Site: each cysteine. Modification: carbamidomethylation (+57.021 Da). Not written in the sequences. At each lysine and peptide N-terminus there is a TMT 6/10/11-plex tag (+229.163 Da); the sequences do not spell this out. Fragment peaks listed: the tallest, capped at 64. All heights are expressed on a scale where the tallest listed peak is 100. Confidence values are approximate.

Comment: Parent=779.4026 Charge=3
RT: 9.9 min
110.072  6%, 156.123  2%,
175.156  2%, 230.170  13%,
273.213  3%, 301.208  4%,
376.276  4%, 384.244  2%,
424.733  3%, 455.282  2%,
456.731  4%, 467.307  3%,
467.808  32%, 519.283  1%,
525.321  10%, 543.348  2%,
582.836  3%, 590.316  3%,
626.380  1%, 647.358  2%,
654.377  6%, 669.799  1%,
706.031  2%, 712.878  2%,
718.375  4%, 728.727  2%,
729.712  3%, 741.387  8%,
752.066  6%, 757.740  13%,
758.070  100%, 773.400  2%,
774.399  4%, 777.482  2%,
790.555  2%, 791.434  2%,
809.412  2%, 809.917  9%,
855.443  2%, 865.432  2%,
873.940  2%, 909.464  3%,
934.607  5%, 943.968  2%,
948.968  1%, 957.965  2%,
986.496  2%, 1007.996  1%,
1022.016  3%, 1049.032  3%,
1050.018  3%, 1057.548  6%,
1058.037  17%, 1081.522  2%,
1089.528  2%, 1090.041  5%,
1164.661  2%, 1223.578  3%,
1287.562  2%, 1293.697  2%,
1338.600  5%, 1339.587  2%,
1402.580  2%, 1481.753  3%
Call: AM[Oxidation]AAQHGMEDDGSGKK (0.99)
Elemental formula: C88[13C]12H165N24[15N]3O32S2 | Theoretical neutral mass: 2335.1869 Da | Precursor error: -0.4 ppm | Bond coverage: 12 of 15 | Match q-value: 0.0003 | Protein match: Gelsolin (GSN, O93510) | Taxon: Gallus gallus | Order not shown by the fragments: M2-A3, G12-S13, G14-K15
Assigned peaks:
376.276 → y1
790.555 → y3
934.607 → y5
467.808 → y5(2+)
525.321 → y6(2+)
1164.661 → y7
582.836 → y7(2+)
1293.697 → y8
647.358 → y8(2+)
712.878 → y9(2+)
1481.753 → y10
741.387 → y10(2+)
809.917 → y11(2+)
873.940 → y12(2+)
909.464 → y13(2+)
301.208 → b1
519.283 → b3
590.316 → b4
718.375 → b5
855.443 → b6
456.731 → b7(2+)
1287.562 → b10
1402.580 → b11
865.432 → y12-NH3(2+)
384.244 → b2-CH4SO
455.282 → b3-CH4SO
654.377 → b5-CH4SO
791.434 → b6-CH4SO
1338.600 → b11-CH4SO
273.213 → a1
758.070 → parent-CH4SO(3+)
773.400 → parent-H2O(3+)
110.072 → H immonium
230.170 → cleaved tag

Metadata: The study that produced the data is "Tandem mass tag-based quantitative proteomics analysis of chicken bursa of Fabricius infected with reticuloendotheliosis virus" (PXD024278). This one is from Gallus gallus. Cleaved with trypsin. How were the spectra acquired? On Q Exactive Plus, using HCD.